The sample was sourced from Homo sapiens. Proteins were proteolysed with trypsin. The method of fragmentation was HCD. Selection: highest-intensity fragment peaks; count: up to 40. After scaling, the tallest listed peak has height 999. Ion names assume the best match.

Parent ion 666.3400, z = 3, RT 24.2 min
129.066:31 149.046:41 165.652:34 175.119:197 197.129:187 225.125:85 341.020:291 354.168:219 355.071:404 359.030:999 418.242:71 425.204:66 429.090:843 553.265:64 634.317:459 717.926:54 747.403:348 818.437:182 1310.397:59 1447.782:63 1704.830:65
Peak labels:
* 175.119 = y1
* 418.242 = y3
* 634.317 = y5
* 747.403 = y6
* 818.437 = y7
* 225.125 = b2
* 354.168 = b3
* 425.204 = b4
* 553.265 = b5
* 197.129 = a2
Putative peptide: (-17.03)-QIEAQQNKQQAISEKDR (confidence 0.99)
Modifications: cyclisation to pyroglutamate on the N-terminus; Share of listed intensity explained: 39%; Bonds covered: 9 of 16; Source protein: RNA polymerase II-associated protein 3 (RPAP3, Q9H6T3); Location: 272-288; Species: Homo sapiens; Observed mass: 1995.998 Da; Residues the ladder does not order: Q1-I2, Q6-Q10, S13-E14, K15-D16